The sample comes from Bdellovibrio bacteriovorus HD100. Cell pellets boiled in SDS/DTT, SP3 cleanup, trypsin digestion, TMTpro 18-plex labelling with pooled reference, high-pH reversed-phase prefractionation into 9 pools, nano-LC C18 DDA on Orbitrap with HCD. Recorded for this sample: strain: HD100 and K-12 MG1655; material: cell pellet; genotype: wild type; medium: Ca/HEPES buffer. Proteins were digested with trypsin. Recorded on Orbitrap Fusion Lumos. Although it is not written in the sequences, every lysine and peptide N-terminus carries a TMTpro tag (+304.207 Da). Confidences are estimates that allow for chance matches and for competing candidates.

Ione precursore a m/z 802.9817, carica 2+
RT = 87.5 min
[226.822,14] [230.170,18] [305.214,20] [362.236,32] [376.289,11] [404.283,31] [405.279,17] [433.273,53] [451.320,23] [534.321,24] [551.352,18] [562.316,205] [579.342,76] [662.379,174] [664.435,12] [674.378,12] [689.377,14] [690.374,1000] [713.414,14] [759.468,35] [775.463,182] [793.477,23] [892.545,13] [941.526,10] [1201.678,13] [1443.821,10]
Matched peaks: cleaved tag at 305.21; a_1+ at 376.29; b_1+ at 404.28; y_1+ at 451.32; b_2+ at 551.35; b_3+ at 664.44; y_3+ at 713.41; b_4-H2O+ at 775.46; b_4+ at 793.48; b_5+ at 892.55; y_5+ at 941.53; y_7+ at 1201.68
Interpretation: VFIEVFDK
Conf.: high
Calculated monoisotopic mass: 1603.9471 Da
Intensity explained: 18%
Protein match: GMP synthase [glutamine-hydrolyzing] (guaA, Q6MLD2)
Protein positions: 296-303
Order not shown by the fragments: F6-D7